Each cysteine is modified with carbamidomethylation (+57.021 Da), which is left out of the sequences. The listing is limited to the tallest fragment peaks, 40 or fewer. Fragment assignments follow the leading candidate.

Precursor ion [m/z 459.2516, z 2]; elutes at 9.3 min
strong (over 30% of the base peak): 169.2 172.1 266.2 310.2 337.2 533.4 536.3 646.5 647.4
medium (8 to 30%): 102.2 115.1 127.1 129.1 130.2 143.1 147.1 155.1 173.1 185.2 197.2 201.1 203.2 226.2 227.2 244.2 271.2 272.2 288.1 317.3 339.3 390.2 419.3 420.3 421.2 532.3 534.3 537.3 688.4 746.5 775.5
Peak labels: 115.1 -> a2 | 129.1 -> y1-H2O | 143.1 -> b2 | 147.1 -> y1 | 244.2 -> a3 | 272.2 -> b3 | 317.3 -> y3 | 533.4 -> y5 | 646.5 -> y6 | 775.5 -> y7
Putative peptide: AAEITDAVK [secure, 99%]
Molecular formula: C39H68N10O15
Intensity explained: 28%
Bond coverage: 5 of 8
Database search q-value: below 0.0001
Neutral mass: 916.489 Da

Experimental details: Material from Nitrosopumilus maritimus SCM1 was analysed. Sample details: strain: SCM1; material: whole cells; medium: trace metal clean medium with 1 mM ammonia. Cleaved with trypsin. Spectrometer: Orbitrap Fusion. Fragment m/z values are accurate only to about 0.5.